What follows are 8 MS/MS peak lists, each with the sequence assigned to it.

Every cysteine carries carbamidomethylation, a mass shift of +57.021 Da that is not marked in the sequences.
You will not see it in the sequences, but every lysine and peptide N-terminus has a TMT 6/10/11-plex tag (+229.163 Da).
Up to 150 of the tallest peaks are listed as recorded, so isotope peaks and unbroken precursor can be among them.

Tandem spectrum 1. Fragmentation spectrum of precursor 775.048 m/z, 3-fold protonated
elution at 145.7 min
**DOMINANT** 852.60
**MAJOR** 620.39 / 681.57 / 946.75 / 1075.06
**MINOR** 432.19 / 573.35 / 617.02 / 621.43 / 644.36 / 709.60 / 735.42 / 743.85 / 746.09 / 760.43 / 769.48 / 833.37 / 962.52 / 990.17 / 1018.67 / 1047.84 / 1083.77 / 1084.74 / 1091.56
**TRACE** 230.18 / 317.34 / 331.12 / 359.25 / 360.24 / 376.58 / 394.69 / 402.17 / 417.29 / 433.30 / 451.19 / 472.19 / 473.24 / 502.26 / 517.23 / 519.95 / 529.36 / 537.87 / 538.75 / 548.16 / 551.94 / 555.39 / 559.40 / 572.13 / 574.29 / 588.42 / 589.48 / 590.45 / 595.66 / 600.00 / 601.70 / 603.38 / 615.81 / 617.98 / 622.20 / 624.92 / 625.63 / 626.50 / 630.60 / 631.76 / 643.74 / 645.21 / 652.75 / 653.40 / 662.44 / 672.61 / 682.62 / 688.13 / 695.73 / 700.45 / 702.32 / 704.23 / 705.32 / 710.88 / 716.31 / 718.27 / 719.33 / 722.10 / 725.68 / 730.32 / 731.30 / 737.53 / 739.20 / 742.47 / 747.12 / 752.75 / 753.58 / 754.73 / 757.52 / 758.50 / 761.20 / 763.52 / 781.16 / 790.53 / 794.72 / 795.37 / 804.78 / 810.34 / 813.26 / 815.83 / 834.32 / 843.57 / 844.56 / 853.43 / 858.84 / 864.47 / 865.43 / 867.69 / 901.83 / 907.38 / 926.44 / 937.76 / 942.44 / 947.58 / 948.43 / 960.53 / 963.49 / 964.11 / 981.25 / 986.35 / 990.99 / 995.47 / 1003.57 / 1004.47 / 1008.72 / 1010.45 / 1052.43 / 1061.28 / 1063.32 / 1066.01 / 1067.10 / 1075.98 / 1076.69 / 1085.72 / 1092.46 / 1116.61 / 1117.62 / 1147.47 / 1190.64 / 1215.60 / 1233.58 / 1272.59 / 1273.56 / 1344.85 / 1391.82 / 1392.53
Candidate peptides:
  SDGTNEEEVIREDFQGLR: 99%
Modified residues: only the fixed ones
Elemental formula: C94[13C]4H156N27[15N]O37
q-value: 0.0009
Species: Rattus norvegicus
Residues the ladder does not order: S1-D2, G3-T4, N5-E6, I10-R11, F14-Q15
Peak identities: 620.39 = y5, 735.42 = y6, 864.47 = y7, 617.02 = y10++, 681.57 = y11++, 746.09 = y12++, 946.75 = y16++, 432.19 = b2, 590.45 = b4, 833.37 = b6, 962.52 = b7, 1091.56 = b8, 1190.64 = b9, 852.60 = b13++, 990.17 = b15++, 1018.67 = b16++, 1075.06 = b17++, 1003.57 = y8-NH3, 769.48 = precursor-H2O+++, 433.30 = b2 13C, 621.43 = y5 13C, 834.32 = b6 13C, 865.43 = y7 13C, 963.49 = b7 13C, 1092.46 = b8 13C

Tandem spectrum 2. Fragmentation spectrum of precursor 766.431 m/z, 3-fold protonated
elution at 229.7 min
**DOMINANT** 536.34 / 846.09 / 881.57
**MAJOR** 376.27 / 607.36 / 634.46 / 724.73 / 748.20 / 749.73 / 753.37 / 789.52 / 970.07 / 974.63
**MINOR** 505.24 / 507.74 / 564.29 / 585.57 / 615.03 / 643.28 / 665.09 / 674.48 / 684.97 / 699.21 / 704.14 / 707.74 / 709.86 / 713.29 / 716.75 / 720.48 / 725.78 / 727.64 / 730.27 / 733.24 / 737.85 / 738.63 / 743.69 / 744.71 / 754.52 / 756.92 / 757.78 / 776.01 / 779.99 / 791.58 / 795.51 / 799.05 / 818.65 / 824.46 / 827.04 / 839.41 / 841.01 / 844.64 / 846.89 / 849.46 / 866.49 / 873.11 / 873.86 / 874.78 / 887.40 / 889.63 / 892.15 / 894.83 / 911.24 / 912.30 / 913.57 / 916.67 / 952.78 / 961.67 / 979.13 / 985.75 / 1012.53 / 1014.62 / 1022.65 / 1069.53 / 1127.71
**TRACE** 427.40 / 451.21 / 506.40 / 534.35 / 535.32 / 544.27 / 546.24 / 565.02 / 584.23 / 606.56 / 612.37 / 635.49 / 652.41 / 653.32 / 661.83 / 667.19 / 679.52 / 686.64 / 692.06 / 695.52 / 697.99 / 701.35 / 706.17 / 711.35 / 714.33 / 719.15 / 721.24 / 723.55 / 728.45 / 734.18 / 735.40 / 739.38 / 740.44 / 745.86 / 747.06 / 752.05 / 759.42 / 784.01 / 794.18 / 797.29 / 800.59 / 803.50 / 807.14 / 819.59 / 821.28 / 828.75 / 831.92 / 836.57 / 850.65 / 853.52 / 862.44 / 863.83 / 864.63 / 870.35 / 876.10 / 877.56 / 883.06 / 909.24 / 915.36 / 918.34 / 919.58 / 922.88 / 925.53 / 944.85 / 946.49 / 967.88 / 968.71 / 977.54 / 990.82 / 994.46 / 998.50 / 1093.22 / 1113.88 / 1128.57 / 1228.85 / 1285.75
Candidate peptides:
  IGLSVSEVITGYEIACK: 90%
Modified residues: only the fixed ones
Elemental formula: C97[13C]8H175N21[15N]2O31S
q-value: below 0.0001
Species: Rattus norvegicus
Residues the ladder does not order: I1-E7
Peak identities: 376.27 = y1, 536.34 = y2, 607.36 = y3, 720.48 = y4, 849.46 = y5, 1012.53 = y6, 1069.53 = y7, 692.06 = y10++, 1014.62 = b8, 1127.71 = b9, 615.03 = b10++, 1285.75 = b11, 724.73 = b12++, 789.52 = b13++, 846.09 = b14++, 881.57 = b15++, 961.67 = b16++, 634.46 = b11-H2O++, 850.65 = y5 13C, 1128.57 = b9 13C

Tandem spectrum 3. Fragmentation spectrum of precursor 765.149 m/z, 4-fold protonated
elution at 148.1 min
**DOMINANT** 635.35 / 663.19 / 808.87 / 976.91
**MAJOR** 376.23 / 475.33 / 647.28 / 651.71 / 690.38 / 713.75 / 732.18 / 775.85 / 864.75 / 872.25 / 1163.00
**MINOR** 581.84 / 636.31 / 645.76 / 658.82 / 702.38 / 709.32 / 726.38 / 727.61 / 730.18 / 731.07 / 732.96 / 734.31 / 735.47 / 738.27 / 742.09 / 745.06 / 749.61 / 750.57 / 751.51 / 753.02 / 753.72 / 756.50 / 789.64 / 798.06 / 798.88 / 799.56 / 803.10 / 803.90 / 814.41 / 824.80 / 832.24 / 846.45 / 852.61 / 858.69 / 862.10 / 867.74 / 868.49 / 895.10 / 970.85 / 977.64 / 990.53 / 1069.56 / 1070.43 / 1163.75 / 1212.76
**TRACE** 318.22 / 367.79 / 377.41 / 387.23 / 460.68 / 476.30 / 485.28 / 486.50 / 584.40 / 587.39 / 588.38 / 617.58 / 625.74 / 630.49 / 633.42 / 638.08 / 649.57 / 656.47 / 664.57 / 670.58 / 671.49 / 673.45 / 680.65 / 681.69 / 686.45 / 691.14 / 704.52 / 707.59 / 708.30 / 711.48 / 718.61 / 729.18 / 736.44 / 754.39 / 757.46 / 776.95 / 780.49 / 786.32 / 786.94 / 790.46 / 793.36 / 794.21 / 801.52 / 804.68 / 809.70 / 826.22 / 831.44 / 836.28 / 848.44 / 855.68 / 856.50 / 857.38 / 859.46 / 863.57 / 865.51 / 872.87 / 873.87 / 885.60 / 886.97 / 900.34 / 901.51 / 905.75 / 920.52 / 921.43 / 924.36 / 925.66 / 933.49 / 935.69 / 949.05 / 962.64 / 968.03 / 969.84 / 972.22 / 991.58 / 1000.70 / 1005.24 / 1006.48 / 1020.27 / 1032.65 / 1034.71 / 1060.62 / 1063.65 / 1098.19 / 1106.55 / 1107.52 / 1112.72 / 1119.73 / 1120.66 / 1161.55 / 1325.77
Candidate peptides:
  LVDVEDM[+15.9949]NYQAAKGEGEVCVK: 99%
Modified residues: oxidation on M7
Elemental formula: C123[13C]12H220N29[15N]3O43S2
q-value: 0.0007
Species: Rattus norvegicus
Residues the ladder does not order: L1-V4, E5-D6, M7-N8, Q10-A12, G14-E15
Peak identities: 376.23 = y1, 475.33 = y2, 635.35 = y3, 734.31 = y4, 863.57 = y5, 920.52 = y6, 1106.55 = y8, 867.74 = y12++, 949.05 = y13++, 656.47 = b4, 900.34 = b6, 1161.55 = b8, 798.06 = b12++, 976.91 = b13++, 1069.56 = b15++, 1163.00 = b17++, 846.45 = y5-NH3, 377.41 = y1 13C, 476.30 = y2 13C, 636.31 = y3 13C, 735.47 = y4 13C, 901.51 = b6 13C, 1107.52 = y8 13C

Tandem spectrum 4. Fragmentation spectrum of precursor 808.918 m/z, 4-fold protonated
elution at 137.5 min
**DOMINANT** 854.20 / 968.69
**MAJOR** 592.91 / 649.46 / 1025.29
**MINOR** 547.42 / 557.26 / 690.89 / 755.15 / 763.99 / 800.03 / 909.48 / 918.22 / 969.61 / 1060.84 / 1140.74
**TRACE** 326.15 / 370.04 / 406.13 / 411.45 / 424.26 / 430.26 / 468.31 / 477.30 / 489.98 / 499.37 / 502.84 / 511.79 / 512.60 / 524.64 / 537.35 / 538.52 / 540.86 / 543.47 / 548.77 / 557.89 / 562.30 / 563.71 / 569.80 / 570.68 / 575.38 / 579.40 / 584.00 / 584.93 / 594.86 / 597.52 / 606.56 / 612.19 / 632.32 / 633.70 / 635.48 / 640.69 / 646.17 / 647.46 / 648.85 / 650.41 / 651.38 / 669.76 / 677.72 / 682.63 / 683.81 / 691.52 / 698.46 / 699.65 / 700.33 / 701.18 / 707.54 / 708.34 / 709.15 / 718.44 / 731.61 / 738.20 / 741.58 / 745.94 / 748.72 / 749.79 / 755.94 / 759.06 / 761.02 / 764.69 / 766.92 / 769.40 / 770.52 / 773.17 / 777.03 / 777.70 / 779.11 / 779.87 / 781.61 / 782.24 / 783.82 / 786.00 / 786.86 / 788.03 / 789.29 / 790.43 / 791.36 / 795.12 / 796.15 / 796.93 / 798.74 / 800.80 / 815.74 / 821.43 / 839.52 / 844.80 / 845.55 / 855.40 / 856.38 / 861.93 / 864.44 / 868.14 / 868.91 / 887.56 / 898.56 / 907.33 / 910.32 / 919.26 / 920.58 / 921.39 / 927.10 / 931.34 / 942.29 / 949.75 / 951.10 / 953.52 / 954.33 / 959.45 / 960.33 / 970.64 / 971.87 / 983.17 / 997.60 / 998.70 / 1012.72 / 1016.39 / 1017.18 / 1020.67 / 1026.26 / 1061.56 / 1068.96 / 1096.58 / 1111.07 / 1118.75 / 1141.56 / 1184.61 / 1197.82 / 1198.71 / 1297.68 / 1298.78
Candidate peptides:
  GHLNSTNCAITQPLTGELVVEHSDAAIR: 99%
Modified residues: only the fixed ones
Elemental formula: C134[13C]4H227N40[15N]O46S
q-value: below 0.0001
Residues the ladder does not order: G1-H2, S5-T6, P13-V19, H22-D24, A25-R28
Peak identities: 430.26 = y4, 769.40 = y7, 898.56 = y8, 997.60 = y9, 854.20 = y16++, 918.22 = y17++, 968.69 = y18++, 1025.29 = y19++, 1060.84 = y20++, 1140.74 = y21++, 424.26 = b2, 537.35 = b3, 651.38 = b4, 839.52 = b6, 557.26 = b8++, 1184.61 = b9, 592.91 = b9++, 1297.68 = b10, 649.46 = b10++, 699.65 = b11++, 763.99 = b12++, 690.89 = b11-H2O++, 909.48 = y17-NH3++ or y17-H2O++, 770.52 = y7 13C, 998.70 = y9 13C, 1298.78 = b10 13C

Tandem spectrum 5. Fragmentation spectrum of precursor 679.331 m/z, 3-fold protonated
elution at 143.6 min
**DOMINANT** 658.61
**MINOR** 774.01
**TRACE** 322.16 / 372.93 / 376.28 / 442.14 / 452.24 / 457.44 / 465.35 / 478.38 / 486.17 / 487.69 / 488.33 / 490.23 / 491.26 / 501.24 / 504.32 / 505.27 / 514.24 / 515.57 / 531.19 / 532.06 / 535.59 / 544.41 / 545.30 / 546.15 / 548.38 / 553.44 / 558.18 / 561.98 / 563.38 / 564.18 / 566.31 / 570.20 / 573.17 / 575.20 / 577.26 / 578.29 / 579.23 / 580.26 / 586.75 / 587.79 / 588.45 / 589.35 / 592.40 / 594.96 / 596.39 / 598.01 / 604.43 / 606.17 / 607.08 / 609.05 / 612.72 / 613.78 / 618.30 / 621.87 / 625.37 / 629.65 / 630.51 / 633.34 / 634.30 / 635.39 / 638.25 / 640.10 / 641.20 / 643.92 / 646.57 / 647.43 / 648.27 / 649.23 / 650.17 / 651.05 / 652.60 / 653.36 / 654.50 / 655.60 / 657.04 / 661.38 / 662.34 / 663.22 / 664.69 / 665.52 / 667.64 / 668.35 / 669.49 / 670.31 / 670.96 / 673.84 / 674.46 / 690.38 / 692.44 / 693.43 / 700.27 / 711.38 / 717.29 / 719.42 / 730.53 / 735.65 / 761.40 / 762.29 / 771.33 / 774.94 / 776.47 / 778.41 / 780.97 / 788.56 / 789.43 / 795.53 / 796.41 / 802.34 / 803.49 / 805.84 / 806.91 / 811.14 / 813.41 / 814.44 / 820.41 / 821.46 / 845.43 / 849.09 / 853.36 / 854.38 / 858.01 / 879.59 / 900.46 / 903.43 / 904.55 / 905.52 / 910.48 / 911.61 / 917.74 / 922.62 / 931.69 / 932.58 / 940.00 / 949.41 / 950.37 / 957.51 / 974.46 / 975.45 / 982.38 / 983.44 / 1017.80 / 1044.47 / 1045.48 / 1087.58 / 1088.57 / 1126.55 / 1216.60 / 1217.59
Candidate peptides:
  GDVSEADALEQDSPAFR: 90%
Modified residues: only the fixed ones
Elemental formula: C83[13C]4H135N22[15N]O33
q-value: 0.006
Residues the ladder does not order: G1-A8, P14-A15, F16-R17
Peak identities: 490.23 = y4, 577.26 = y5, 692.44 = y6, 820.41 = y7, 949.41 = y8, 974.46 = b8, 487.69 = b8++, 1087.58 = b9, 544.41 = b9++, 609.05 = b10++, 730.53 = b12++, 774.01 = b13++, 858.01 = b15++, 376.28 = y3-NH3, 813.41 = b14-H2O++, 491.26 = y4 13C, 578.29 = y5 13C, 693.43 = y6 13C, 821.46 = y7 13C, 950.37 = y8 13C, 975.45 = b8 13C, 1088.57 = b9 13C

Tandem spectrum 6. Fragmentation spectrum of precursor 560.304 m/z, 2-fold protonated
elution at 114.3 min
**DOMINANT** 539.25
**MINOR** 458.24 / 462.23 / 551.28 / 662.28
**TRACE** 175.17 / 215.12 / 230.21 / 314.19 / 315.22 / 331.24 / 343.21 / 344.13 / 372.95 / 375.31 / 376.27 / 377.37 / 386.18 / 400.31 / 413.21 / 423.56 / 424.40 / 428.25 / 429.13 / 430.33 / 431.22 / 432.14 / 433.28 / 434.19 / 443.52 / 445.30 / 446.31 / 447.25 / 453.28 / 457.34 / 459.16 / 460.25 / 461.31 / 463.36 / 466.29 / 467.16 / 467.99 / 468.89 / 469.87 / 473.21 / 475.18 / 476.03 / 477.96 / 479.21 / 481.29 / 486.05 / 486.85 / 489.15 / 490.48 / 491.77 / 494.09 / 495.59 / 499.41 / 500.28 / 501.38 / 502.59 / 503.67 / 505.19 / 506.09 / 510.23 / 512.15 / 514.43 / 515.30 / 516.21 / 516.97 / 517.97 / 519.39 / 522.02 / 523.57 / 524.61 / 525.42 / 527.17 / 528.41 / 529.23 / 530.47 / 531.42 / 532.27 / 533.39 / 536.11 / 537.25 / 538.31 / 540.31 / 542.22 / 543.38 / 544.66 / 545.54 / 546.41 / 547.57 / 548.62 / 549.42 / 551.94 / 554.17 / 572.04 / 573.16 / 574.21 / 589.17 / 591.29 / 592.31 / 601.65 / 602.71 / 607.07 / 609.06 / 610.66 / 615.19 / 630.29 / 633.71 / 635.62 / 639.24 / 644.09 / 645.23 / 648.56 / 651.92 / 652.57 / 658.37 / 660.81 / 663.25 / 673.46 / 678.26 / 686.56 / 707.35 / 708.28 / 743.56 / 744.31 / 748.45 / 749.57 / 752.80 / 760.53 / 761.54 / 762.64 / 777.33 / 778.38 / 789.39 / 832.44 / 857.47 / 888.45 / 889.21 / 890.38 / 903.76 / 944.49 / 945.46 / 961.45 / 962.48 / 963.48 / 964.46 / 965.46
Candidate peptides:
  IDAEMVGR: 99%
Modified residues: only the fixed ones
Elemental formula: C44[13C]4H83N12[15N]O15S
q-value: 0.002
Species: Rattus norvegicus
Residues the ladder does not order: none
Peak identities: 462.23 = y4, 662.28 = y6, 777.33 = y7, 343.21 = b1, 458.24 = b2, 529.23 = b3, 658.37 = b4, 789.39 = b5, 888.45 = b6, 945.46 = b7, 551.28 = precursor-H2O++, 459.16 = b2 13C, 463.36 = y4 13C, 663.25 = y6 13C, 778.38 = y7 13C

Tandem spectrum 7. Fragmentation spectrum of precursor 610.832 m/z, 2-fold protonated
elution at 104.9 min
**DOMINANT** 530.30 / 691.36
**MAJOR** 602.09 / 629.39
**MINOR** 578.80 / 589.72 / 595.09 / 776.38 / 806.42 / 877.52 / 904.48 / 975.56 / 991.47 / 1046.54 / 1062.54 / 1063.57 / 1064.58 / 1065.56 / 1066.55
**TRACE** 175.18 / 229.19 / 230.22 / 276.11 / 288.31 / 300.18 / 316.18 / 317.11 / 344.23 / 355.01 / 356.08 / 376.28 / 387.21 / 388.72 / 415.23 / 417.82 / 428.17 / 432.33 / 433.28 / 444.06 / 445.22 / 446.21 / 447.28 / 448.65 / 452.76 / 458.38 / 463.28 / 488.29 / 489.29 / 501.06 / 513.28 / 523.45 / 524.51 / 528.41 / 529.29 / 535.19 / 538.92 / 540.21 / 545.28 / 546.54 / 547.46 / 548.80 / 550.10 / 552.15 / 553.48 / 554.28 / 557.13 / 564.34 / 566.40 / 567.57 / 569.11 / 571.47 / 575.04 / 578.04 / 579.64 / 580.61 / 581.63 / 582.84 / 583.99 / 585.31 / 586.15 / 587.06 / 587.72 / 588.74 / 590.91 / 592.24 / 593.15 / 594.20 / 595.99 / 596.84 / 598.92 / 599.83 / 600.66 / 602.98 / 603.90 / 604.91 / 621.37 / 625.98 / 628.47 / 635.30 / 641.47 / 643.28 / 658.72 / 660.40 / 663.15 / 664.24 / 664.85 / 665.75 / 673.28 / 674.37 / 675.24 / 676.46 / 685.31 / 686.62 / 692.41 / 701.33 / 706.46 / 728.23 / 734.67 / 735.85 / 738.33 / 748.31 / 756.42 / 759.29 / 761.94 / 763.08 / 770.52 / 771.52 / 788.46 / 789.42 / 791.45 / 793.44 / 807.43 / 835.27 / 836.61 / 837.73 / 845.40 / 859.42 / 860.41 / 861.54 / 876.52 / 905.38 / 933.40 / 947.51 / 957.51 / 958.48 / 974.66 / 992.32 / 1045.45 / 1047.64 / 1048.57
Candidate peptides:
  NADVFQAAR: 99%
Modified residues: only the fixed ones
Elemental formula: C50[13C]4H86N15[15N]O16
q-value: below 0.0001
Species: Rattus norvegicus
Residues the ladder does not order: none
Peak identities: 175.18 = y1, 445.22 = y4, 592.24 = y5, 691.36 = y6, 806.42 = y7, 877.52 = y8, 344.23 = b1, 415.23 = b2, 530.30 = b3, 629.39 = b4, 776.38 = b5, 904.48 = b6, 975.56 = b7, 1046.54 = b8, 300.18 = y3-NH3, 674.37 = y6-NH3, 788.46 = y7-H2O, 513.28 = b3-NH3, 958.48 = b7-NH3, 316.18 = a1, 387.21 = a2, 876.52 = a6, 602.09 = precursor-H2O++, 675.24 = y6-NH3 13C, 692.41 = y6 13C, 807.43 = y7 13C, 905.38 = b6 13C, 1047.64 = b8 13C

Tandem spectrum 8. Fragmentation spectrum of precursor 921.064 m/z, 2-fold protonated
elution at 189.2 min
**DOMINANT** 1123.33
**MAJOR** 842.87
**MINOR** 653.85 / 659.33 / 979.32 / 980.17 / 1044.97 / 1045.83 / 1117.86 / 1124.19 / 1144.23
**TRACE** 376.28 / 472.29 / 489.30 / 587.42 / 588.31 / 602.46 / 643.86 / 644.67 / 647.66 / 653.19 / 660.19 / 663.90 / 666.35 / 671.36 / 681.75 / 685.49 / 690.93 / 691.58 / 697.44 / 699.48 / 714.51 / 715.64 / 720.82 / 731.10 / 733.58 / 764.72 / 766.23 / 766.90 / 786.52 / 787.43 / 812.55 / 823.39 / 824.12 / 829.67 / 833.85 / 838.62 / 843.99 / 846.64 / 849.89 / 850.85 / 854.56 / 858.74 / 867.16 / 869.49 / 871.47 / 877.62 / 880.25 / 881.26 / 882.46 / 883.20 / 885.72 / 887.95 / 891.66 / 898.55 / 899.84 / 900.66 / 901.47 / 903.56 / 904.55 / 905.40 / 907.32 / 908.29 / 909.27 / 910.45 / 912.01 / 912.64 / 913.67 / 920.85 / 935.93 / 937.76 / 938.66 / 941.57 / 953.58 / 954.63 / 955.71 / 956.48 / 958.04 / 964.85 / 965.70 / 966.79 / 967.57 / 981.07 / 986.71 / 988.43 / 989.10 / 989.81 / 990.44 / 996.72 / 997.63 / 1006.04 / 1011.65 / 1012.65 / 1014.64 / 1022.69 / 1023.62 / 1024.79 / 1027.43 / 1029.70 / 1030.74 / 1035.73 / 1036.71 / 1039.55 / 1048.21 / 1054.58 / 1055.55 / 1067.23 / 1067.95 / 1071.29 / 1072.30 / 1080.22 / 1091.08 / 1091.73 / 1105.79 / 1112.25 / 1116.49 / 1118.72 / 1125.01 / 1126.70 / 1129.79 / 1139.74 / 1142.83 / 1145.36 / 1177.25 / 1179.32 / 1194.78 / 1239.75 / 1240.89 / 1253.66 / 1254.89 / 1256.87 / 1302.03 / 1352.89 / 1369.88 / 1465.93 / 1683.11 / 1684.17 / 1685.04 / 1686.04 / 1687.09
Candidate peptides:
  NQLNLEANILLK: 90%
Modified residues: only the fixed ones
Elemental formula: C77[13C]8H147N19[15N]2O23
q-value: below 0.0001
Species: Rattus norvegicus
Residues the ladder does not order: N1-Q2
Peak identities: 376.28 = y1, 489.30 = y2, 602.46 = y3, 715.64 = y4, 829.67 = y5, 900.66 = y6, 1029.70 = y7, 1142.83 = y8, 1256.87 = y9, 1369.88 = y10, 699.48 = b4, 941.57 = b6, 1126.70 = b8, 1465.93 = b11, 901.47 = y6 13C, 1030.74 = y7 13C

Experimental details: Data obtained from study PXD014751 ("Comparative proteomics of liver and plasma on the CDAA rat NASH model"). Sample from Rattus norvegicus. Protein digestion was performed with trypsin. Peptides were fragmented with CID and the spectra were recorded on Orbitrap Fusion Lumos. Fragment m/z values are accurate only to about 0.5.